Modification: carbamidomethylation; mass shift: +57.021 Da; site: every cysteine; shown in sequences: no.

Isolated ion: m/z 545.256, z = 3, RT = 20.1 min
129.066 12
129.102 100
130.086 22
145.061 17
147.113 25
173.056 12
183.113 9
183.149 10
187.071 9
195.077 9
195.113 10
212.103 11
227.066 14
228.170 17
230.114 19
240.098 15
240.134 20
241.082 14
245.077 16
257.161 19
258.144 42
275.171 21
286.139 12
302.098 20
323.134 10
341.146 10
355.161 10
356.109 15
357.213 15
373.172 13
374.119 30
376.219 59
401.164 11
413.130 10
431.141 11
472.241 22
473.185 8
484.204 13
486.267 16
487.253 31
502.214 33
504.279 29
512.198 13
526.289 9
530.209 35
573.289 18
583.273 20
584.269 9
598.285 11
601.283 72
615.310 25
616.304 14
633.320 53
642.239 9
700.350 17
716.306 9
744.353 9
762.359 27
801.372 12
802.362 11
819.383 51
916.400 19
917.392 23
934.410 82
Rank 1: VKEDEVDGEEQTQK - 0.99
Mods: none | Share of listed intensity explained: 80% | Backbone bonds with an ion: 12 of 13 | From protein: Craniofacial development protein 1 (CFDP1, Q9UEE9) | Location: 34-47 | Species: Homo sapiens | Neutral mass: 1632.746 Da
Peaks accounted for:
y1-H2O 129.102
y8 934.410
b5 601.283
y3 376.219
y5 633.320
y7 819.383
y2-NH3 258.144
internal KEDE 502.214
y4-NH3 487.253
internal EDE 374.119
y4 504.279
y6 762.359
y5-H2O 615.310
y1 147.113
y8-NH3 917.392
b4 472.241
y1-NH3 130.086
y2 275.171
b5-H2O 583.273
internal DGE 302.098
y8-H2O 916.400
y2-H2O 257.161
internal QT 230.114
a5 573.289
internal DG-CO 145.061
b6 700.350
b2 228.170
y4-H2O 486.267
internal ED 245.077
internal EDE-H2O 356.109
b3 357.213
internal ED-H2O 227.066
y6-NH3 2+ 373.172
internal DG 173.056
y7-H2O 801.372
internal QT-H2O 212.103
y7-NH3 802.362
internal EVDG 401.164
internal DGEE 431.141
internal GE 187.071
y6-H2O 744.353
internal EDEV 473.185

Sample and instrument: Taxonomy: Homo sapiens. Recorded for this sample: method: trypsin digestion; ptm analysed: acetylation. Ion dissociation was performed by HCD.